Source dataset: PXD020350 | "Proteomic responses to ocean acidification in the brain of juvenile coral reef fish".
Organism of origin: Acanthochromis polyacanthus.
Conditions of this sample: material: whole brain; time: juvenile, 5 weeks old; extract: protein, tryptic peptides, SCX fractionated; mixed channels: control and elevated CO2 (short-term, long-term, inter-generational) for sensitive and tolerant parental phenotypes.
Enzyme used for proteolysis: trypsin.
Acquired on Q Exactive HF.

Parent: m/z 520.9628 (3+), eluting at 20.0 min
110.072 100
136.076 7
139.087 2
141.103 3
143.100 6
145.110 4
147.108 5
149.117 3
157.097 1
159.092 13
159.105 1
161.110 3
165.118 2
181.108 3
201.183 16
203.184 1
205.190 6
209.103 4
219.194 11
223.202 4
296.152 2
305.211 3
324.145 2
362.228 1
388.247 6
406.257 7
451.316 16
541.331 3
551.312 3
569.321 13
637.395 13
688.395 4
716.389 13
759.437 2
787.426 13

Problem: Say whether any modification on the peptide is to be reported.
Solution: Yes, it is modified: an iTRAQ 8-plex tag on the N-terminus and an iTRAQ 8-plex tag on K7.

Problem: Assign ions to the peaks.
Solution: 451.316 [y1] | 637.395 [y2] | 406.257 [b1] | 569.321 [b2] | 716.389 [b3] | 787.426 [b4] | 551.312 [b2-H2O] | 541.331 [a2] | 688.395 [a3] | 181.108 [AH-CO internal] | 209.103 [AH internal] | 324.145 [HW internal] | 110.072 [imm(H)] | 136.076 [imm(Y)] | 159.092 [imm(W)] | 305.211 [tag ion]

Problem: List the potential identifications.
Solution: {"[iTRAQ8plex]-TYFAHWK[iTRAQ8plex]": "99%"}

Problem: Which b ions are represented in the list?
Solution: b1, b2, b3 and b4.

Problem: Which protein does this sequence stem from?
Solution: Hemoglobin embryonic subunit alpha-like (A0A3Q1FFI1), residues 43 to 49 (shared; other genes: 1).

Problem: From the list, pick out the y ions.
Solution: y1 and y2.